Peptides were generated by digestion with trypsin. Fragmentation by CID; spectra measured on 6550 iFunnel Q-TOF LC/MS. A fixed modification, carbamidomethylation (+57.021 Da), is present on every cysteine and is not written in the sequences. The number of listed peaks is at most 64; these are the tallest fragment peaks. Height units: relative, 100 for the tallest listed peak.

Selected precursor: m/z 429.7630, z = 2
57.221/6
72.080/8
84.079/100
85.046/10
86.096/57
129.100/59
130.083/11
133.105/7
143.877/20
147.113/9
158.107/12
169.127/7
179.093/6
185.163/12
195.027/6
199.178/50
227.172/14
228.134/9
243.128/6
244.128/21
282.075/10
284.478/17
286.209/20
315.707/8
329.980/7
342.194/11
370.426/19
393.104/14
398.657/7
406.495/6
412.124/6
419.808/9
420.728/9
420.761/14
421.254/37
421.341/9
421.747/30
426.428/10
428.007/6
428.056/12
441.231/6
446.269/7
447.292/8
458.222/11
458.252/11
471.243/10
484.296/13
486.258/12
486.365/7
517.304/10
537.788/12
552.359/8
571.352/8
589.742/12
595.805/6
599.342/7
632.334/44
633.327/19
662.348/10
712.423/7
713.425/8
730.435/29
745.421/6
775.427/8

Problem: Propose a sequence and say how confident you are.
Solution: {"KDEILLK": "high"}

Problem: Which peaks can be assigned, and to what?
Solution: y1 = 147.113, y4 = 486.365, y6 = 730.435, b2 = 244.128, b4 = 486.258, b5 = 599.342, b6 = 712.423, prec-H2O(2+) = 420.761, prec-NH3(2+) = 421.254, int DEIL = 471.243, immonium K-NH3 = 84.079, immonium L/I = 86.096

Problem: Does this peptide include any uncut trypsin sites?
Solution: 1 altogether: after K1.

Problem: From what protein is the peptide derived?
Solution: Putative quinone-oxidoreductase-like protein (L484_015814, W9RLQ1, Morus notabilis), residues 38 to 44 (shared; other genes: 3).